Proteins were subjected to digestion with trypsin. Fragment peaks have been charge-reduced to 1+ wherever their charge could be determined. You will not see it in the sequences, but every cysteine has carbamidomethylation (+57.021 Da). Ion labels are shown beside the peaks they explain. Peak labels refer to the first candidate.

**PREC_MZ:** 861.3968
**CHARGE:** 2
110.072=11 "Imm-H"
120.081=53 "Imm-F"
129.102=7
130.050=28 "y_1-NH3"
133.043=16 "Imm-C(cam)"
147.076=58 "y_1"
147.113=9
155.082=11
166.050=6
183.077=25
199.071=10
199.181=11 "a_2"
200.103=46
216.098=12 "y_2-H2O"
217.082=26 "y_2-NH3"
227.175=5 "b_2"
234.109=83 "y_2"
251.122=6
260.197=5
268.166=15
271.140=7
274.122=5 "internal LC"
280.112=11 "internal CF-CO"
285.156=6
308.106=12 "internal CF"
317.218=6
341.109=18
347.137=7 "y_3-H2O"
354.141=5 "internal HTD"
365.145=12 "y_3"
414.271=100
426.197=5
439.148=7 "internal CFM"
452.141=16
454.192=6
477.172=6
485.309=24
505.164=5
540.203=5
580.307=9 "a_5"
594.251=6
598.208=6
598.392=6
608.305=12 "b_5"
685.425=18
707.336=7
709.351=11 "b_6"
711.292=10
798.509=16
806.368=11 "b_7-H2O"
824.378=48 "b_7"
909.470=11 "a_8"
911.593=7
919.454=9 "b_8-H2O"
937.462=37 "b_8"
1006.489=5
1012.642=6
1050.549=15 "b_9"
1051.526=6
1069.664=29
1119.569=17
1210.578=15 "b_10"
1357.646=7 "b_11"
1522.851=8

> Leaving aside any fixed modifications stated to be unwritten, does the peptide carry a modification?
Nope.

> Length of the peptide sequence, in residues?
A total of 14 residues.

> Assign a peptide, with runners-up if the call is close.
IIDEHTDILCFMSQ - near certain, 99%

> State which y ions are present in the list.
y1, y2 and y3.

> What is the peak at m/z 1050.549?
For m/z 1050.549, the assignment is b_9: the first 9 residues (IIDEHTDIL), charge 1+.

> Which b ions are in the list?
b2, b5, b6, b7, b8, b9, b10 and b11.

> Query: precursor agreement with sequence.
The m/z should be 861.3973 in theory, so the error is -0.6 ppm.